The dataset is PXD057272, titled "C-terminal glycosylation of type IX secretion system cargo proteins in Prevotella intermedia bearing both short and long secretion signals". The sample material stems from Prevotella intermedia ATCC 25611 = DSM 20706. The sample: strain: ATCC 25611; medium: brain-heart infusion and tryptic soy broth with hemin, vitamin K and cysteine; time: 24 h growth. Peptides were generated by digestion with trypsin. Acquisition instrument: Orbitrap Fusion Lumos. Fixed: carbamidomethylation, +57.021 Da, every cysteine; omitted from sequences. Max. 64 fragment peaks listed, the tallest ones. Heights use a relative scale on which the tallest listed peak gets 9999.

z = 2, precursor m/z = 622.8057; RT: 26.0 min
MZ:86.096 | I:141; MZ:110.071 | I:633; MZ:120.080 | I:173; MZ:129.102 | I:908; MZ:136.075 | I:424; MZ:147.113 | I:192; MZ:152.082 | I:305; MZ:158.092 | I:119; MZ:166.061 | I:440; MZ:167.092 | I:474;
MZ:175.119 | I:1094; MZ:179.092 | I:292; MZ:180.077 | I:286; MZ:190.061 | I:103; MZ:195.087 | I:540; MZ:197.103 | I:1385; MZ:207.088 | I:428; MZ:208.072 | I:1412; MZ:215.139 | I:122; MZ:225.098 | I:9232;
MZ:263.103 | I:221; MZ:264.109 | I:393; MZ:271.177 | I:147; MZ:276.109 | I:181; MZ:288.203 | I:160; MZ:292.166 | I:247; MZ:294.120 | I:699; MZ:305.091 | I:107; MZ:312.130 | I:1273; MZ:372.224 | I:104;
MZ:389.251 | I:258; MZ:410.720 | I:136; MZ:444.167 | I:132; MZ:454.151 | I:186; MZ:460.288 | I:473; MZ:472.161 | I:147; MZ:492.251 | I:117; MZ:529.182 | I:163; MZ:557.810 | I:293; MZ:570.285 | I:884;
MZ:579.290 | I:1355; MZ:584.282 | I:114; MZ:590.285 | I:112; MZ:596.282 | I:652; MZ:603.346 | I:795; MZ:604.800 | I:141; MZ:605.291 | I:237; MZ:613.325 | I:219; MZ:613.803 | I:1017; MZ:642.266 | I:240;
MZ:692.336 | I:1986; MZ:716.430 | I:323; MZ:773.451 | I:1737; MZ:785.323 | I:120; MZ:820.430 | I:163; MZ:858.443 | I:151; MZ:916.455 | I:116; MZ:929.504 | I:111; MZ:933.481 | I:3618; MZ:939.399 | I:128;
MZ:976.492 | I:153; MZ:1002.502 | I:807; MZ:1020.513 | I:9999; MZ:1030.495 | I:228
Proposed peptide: SHSCGLE[+14.0157]ATLR
ID confidence: probable, 90%
Modified residues: methylation on E7
Formula: C50H85N17O18S
Mass error: -0.9 ppm
Explained intensity: 77%
Measured neutral mass: 1243.597 Da
Residues the ladder does not order: none
Identified fragments:
m/z 86.096: immonium L/I
m/z 110.071: immonium H
m/z 158.092: y1-NH3+
m/z 175.119: y1+
m/z 197.103: a2+
m/z 207.088: b2-H2O+
m/z 215.139: int(TL)
m/z 225.098: b2+
m/z 271.177: y2-NH3+
m/z 288.203: y2+
m/z 294.120: b3-H2O+
m/z 305.091: int(SCG)
m/z 312.130: b3+
m/z 372.224: y3-NH3+
m/z 389.251: y3+
m/z 444.167: a4+
m/z 454.151: b4-H2O+
m/z 460.288: y4+
m/z 472.161: b4+
m/z 529.182: b5+
m/z 570.285: y10-H2O++
m/z 579.290: y10++
m/z 603.346: y5+
m/z 613.803: precursor-H2O++
m/z 642.266: b6+
m/z 716.430: y6+
m/z 773.451: y7+
m/z 785.323: b7+
m/z 916.455: y8-NH3+
m/z 933.481: y8+
m/z 939.399: b9-H2O+
m/z 1002.502: y9-H2O+
m/z 1020.513: y9+